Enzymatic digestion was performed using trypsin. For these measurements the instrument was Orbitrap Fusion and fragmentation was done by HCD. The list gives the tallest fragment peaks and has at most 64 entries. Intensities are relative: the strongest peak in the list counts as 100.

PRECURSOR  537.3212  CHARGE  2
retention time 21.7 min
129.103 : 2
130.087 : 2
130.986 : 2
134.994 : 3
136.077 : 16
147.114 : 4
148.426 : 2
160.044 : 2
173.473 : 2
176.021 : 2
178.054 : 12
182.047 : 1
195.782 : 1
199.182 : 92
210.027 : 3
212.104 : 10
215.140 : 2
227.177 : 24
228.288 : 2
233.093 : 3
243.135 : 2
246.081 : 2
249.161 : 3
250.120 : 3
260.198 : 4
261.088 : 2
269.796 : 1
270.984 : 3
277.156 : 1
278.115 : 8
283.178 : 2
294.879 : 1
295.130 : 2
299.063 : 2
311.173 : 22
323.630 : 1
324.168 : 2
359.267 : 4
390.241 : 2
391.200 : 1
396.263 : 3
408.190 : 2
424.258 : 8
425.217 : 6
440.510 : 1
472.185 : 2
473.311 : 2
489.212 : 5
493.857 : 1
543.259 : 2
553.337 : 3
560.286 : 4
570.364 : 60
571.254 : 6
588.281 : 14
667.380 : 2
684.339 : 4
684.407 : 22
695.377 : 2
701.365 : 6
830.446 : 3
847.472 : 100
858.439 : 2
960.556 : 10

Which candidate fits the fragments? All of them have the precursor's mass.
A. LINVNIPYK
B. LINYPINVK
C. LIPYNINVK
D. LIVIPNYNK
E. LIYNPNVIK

Select E (LIYNPNVIK).

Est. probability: 0.99
Fragment assignments: 847.472 y7 | 199.182 a2 | 570.364 y5 | 227.177 b2 | 684.407 y6 | 311.173 int. PNV | 136.077 Y immonium | 960.556 y8 | 212.104 int. NP | 278.115 int. YN | 424.258 int. PNVI | 425.217 int. NPNV | 489.212 int. YNPN | 147.114 y1 | 260.198 y2 | 359.267 y3 | 830.446 y7-NH3 | 553.337 y5-NH3 | 250.120 int. YN-CO | 249.161 int. IY-CO | 667.380 y6-NH3 | 473.311 y4 | 130.087 y1-NH3 | 390.241 b3 | 129.103 y1-H2O | 277.156 int. IY | 391.200 int. IYN